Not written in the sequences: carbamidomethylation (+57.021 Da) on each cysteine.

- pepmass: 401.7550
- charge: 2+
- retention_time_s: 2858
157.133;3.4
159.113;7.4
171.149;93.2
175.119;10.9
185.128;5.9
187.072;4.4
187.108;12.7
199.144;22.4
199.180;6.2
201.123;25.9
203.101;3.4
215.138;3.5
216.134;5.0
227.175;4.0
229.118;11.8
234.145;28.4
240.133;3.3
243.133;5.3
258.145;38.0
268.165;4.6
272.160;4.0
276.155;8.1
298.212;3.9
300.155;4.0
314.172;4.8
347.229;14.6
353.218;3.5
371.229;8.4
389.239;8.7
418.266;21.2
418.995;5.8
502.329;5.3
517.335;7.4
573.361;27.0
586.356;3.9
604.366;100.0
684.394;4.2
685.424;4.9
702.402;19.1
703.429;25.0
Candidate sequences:
  VVSVALSK | 99%
Modifications: none; Chemical formula: C36H67N9O11; Monoisotopic mass: 801.4960 Da; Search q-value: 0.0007; Precursor neutral mass: 801.495 Da; Order not shown by the fragments: S7-K8
Fragment matches: internal AL-CO 157.133, internal VS-CO 159.113, a2 171.149, internal AL 185.128, internal VS 187.108, b2 199.144, y4-NH3 2+ 201.123, y2-H2O 216.134, y2 234.145, internal SVA-H2O 240.133, internal SVA 258.145, b3-H2O 268.165, internal ALS 272.160, y3 347.229, internal SVAL 371.229, y4 418.266, y5 517.335, y6-H2O 586.356, y6 604.366, y7-H2O 685.424, y7 703.429
Probably mixed in: VEALLEK [z=2] - b2 229.118, y2 276.155, b3 300.155, y3 389.239, y5 573.361, y6 702.402

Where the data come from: Species sampled: Aquifex aeolicus. The peptides come from proteins digested with trypsin. Fragmentation was carried out by HCD, with Q Exactive as the instrument.